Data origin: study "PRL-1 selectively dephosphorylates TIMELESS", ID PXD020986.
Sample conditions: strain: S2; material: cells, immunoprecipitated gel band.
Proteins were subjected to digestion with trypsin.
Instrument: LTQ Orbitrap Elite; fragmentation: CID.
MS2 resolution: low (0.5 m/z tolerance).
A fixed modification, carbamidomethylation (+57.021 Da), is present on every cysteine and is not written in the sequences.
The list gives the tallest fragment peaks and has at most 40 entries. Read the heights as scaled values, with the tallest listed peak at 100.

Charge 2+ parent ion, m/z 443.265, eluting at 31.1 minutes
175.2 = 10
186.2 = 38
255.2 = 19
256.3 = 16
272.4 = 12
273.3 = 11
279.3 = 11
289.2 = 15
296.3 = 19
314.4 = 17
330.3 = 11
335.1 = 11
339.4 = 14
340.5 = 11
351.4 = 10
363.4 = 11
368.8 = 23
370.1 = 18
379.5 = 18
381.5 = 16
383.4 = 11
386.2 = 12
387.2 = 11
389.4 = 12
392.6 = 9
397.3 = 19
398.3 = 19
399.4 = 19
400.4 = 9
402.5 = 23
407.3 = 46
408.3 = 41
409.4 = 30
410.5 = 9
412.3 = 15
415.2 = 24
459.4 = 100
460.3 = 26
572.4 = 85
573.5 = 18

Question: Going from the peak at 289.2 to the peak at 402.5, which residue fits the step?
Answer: A residue mass of 113.1, that of leucine or isoleucine (L/I), matches the observed gap of 113.3.

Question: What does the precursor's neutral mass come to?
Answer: A neutral mass of 884.515 Da follows from (m/z − 1.00728) × 2.

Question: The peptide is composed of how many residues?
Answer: Length: 10 residues.

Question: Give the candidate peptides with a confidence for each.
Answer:
* GAGKIGLGGR [0.99]

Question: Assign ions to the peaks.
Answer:
y1 175.2
b3 186.2
y3 289.2
b4-18 296.3
y8^2 379.5
y4 402.5
y5 459.4
y5+i 460.3
y6 572.4
y6+i 573.5

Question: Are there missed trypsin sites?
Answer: 1 missed, following K4.

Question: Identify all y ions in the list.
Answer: y1, y3, y4, y5, y6 and y8.

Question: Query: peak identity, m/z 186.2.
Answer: The signal at m/z 186.2 is annotated b3: the first 3 residues (GAG), charge 1+.